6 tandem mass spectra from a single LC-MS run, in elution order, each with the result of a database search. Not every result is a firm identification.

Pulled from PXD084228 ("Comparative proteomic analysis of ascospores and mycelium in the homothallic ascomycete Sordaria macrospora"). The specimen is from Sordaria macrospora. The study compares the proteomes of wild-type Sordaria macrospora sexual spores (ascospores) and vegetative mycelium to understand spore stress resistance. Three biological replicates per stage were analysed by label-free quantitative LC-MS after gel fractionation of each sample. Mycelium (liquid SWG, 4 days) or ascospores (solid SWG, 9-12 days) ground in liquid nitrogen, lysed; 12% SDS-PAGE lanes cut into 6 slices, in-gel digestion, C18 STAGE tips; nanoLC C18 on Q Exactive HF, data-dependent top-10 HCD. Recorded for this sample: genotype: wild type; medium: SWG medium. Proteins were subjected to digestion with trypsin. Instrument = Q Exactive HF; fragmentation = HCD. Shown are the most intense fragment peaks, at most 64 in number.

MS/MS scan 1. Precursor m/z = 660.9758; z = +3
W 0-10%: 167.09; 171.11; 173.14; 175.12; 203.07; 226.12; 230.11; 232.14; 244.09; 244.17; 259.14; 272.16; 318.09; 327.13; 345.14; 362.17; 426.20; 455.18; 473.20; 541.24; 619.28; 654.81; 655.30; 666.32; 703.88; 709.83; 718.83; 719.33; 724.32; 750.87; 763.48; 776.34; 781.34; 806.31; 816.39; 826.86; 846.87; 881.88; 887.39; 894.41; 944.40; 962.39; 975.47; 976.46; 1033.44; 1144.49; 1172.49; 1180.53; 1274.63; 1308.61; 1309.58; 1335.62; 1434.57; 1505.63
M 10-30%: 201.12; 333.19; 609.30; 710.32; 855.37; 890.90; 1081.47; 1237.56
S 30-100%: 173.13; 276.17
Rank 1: TVAGTDQAGVH[+57.0215]YDFADTR
How sure: possible
Alternatives: TVAGTDQAGVHYD[+57.0215]FADTR (unlikely); TVAGTDQAGVHYDFAD[+57.0215]TR (unlikely)
Same sequence; the site is what is uncertain.
Matched peaks for the first candidate: 175.12 y1+, 276.17 y2+, 609.30 y5+, 724.32 y6+, 887.39 y7+, 1081.47 y8+, 541.24 y8++, 1180.53 y9+, 1237.56 y10+, 619.28 y10++, 1308.61 y11+, 654.81 y11++, 718.83 y12++, 776.34 y13++, 826.86 y14++, 855.37 y15++, 890.90 y16++, 201.12 b2+, 272.16 b3+, 259.14 y2-NH3+, 709.83 y12-H2O++, 710.32 y12-NH3++, 846.87 y15-NH3++, 881.88 y16-H2O++, 173.13 a2+, 244.17 a3+, 655.30 precursor-NH3+++, 171.11 VA internal, 230.11 AGT internal, 244.09 DQ internal, 327.13 TDQ-H2O internal, 345.14 TDQ internal

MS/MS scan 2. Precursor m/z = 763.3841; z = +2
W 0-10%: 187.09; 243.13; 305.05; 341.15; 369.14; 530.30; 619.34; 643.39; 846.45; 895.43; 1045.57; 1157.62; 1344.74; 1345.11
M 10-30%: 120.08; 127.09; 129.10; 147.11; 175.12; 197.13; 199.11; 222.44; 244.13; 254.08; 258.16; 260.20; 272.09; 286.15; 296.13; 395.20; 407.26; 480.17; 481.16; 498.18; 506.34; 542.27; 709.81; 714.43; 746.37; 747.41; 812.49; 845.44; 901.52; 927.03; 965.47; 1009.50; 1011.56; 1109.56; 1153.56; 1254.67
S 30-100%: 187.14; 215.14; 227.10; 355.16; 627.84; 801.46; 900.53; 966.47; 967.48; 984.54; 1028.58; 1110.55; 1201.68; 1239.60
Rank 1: [+27.9949]-ENPEQVSAHVFLK
How sure: likely
Matched peaks: 147.11 y1+, 260.20 y2+, 407.26 y3+, 506.34 y4+, 643.39 y5+, 714.43 y6+, 801.46 y7+, 900.53 y8+, 1028.58 y9+, 1157.62 y10+, 1254.67 y11+, 627.84 y11++, 272.09 b2+, 369.14 b3+, 498.18 b4+, 129.10 y1-H2O+, 1011.56 y9-NH3+, 619.34 y11-NH3++, 254.08 b2-H2O+, 480.17 b4-H2O+, 481.16 b4-NH3+, 341.15 a3+, 296.13 SAH internal, 355.16 PEQ internal, 395.20 VSAH internal, 120.08 F immonium

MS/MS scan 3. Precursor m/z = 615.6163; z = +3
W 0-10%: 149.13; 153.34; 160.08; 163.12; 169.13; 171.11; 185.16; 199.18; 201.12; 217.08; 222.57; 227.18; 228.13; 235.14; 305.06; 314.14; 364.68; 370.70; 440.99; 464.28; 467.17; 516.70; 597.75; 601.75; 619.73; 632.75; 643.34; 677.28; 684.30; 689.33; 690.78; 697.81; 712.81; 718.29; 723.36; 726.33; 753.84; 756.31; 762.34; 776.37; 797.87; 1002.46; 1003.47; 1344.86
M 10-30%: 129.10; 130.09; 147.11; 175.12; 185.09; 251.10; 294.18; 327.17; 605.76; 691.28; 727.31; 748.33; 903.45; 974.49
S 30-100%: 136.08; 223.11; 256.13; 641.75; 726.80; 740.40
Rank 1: SYVTGYTASQADVAVFK with a calcium ion in place of two protons (+37.947 Da); the site is not settled
How sure: possible
Matched peaks: 147.11 y1+, 294.18 y2+, 464.28 y4+, 1002.46 y9+, 697.81 y13++, 748.33 y14++, 797.87 y15++, 251.10 b2+, 129.10 y1-H2O+, 130.09 y1-NH3+, 223.11 a2+, 136.08 Y immonium

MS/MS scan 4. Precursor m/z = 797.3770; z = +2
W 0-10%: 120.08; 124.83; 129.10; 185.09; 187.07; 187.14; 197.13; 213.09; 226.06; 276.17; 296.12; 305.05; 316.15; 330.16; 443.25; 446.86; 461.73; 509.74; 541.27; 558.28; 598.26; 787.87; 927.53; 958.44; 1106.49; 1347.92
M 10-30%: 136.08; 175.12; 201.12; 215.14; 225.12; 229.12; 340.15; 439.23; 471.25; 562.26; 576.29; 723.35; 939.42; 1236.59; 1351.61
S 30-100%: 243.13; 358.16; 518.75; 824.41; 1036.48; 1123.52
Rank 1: [+27.9949]-TIDISPDTFHYTR
How sure: probable
Matched peaks: 175.12 y1+, 276.17 y2+, 439.23 y3+, 576.29 y4+, 723.35 y5+, 824.41 y6+, 939.42 y7+, 1036.48 y8+, 518.75 y8++, 1123.52 y9+, 562.26 y9++, 1236.59 y10+, 1351.61 y11+, 243.13 b2+, 358.16 b3+, 471.25 b4+, 558.28 b5+, 509.74 y8-H2O++, 1106.49 y9-NH3+, 225.12 b2-H2O+, 340.15 b3-H2O+, 215.14 a2+, 330.16 a3+, 443.25 a4+, 185.09 SP internal, 201.12 IS internal, 213.09 PD internal, 229.12 ID internal, 316.15 DIS internal, 598.26 PDTFH internal, 120.08 F immonium, 136.08 Y immonium

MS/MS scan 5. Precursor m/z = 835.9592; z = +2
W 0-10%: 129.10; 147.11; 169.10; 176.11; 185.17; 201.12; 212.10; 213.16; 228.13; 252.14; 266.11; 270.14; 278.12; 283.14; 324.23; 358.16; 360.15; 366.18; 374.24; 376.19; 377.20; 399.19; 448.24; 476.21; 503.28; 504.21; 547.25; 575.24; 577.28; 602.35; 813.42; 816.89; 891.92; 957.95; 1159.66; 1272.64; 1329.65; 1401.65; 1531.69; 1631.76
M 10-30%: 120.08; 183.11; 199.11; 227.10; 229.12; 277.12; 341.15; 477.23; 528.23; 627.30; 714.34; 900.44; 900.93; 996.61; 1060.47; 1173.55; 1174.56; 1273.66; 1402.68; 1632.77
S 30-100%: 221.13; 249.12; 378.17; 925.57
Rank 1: GLPENYAPLLVENIK selected as M+1
How sure: likely
Alternatives: GLPEN[+0.9840]YAPLLVENIK (unlikely)
The extra dalton could be deamidation or an isotope peak.
Matched peaks for the first candidate: 147.11 y1+, 374.24 y3+, 503.28 y4+, 602.35 y5+, 925.57 y8+, 996.61 y9+, 129.10 y1-H2O+

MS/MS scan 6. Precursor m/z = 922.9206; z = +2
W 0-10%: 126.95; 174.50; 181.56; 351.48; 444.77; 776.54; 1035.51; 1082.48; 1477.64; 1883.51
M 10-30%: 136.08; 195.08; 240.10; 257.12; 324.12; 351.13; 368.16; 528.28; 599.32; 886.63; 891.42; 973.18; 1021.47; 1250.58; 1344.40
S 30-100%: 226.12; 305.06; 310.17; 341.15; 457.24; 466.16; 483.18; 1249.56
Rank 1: [+27.9949]-NPQDITQEEYAAFYK
How sure: likely
Matched peaks: 310.17 y2+, 457.24 y3+, 528.28 y4+, 599.32 y5+, 891.42 y7+, 1249.56 y10+, 240.10 b2+, 368.16 b3+, 483.18 b4+, 351.13 b3-NH3+, 466.16 b4-NH3+, 226.12 PQ internal, 341.15 PQD internal, 136.08 Y immonium